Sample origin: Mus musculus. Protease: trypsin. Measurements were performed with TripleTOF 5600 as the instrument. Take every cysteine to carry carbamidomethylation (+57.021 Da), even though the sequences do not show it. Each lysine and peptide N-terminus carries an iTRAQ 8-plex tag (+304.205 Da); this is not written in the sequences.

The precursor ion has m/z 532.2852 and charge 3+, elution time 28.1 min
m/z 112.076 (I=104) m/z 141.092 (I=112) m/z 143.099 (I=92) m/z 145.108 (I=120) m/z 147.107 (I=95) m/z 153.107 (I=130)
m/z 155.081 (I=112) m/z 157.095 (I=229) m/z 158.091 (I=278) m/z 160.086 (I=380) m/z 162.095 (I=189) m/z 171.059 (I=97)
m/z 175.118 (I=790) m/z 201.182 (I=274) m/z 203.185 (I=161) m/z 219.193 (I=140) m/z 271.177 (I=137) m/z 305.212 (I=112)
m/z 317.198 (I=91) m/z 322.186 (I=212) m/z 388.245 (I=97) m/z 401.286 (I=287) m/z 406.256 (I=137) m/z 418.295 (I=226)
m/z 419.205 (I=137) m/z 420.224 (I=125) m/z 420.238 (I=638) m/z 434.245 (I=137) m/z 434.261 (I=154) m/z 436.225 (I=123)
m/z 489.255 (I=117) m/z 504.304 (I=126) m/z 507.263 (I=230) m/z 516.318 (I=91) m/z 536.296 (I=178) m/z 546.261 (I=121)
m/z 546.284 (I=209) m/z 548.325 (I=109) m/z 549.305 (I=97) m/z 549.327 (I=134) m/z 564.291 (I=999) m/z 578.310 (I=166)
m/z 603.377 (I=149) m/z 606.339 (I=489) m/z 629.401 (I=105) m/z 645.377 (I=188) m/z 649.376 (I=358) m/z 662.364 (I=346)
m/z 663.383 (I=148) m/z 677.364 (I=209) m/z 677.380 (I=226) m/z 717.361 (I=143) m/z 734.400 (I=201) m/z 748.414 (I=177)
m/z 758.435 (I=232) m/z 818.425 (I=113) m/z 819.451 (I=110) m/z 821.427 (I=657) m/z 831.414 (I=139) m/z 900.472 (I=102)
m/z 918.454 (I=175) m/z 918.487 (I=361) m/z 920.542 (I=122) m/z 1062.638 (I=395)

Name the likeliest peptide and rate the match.
DSGLPSQGLNFR
How sure: 99%

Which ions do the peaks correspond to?
564.291 b_3
175.118 y_1
821.427 y_7
420.238 b_1
606.339 y_5
918.487 y_8
649.376 a_4
158.091 y_1-NH3
507.263 b_2
677.380 b_4
322.186 y_2
546.284 b_3-H2O
734.400 y_6
536.296 a_3
717.361 y_6-NH3
419.205 y_3-NH3
436.225 y_3
489.255 b_2-H2O
305.212 intact tag
900.472 y_8-H2O
549.305 y_4

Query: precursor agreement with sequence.
We calculate m/z 532.2879, so the error is -5.0 ppm.

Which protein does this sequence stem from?
Disks large homolog 1 (Dlg1, Q811D0), residues 597 to 608.

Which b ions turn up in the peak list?
b1, b2, b3 and b4.

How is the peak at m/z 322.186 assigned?
The ion y_2 gives the peak at m/z 322.186; it corresponds to the last 2 residues (FR), charge 1+.